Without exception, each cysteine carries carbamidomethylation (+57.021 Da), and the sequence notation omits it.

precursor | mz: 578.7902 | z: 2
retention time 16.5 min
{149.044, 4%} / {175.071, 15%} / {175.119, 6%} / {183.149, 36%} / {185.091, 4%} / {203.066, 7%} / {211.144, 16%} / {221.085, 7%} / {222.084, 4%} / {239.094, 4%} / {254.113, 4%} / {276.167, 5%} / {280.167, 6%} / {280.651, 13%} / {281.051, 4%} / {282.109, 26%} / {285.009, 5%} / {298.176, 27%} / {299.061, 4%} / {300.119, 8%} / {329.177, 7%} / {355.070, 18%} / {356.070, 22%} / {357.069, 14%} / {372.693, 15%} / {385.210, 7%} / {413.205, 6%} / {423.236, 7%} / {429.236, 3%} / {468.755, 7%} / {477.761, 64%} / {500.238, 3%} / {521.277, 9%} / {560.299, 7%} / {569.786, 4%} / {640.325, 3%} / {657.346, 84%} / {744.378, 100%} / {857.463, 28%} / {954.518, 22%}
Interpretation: DSPISPHFTR
Match probability: 99%
Modifications: none
Chemical formula: C51H77N15O16
Monoisotopic mass: 1155.5673 Da
Error: -1.2 ppm
Protein: Lipopolysaccharide-responsive and beige-like anchor protein (Lrba, Q9ESE1)
Location: 978-987
Species: Mus musculus
Residues the ladder does not order: none
Peak identities:
175.07: a2
175.12: y1
183.15: PI-CO internal
185.09: SP internal
203.07: b2
211.14: PI internal
276.17: y2
280.17: SPI-H2O internal
282.11: b3-H2O
298.18: SPI internal
300.12: b3
329.18: y5²⁺
372.69: y6²⁺
385.21: a4
413.21: b4
423.24: y3
429.24: y7²⁺
468.76: y8-H2O²⁺
477.76: y8²⁺
500.24: b5
521.28: y9²⁺
560.30: y4
569.79: p-H2O²⁺
640.33: y5-NH3
657.35: y5
744.38: y6
857.46: y7
954.52: y8

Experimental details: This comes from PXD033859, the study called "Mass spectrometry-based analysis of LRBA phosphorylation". The material is from Mus musculus. Myc-tagged LRBA was overexpressed with the vasopressin V2 receptor in HEK293T cells and treated with the V2R agonist dDAVP or vehicle. LRBA was pulled down, gel-separated and digested with different proteases to map phosphorylation sites. Sample details: strain: HEK293T; extract: trypsin digest. The protease used was trypsin. The spectra were recorded on Orbitrap Fusion Lumos.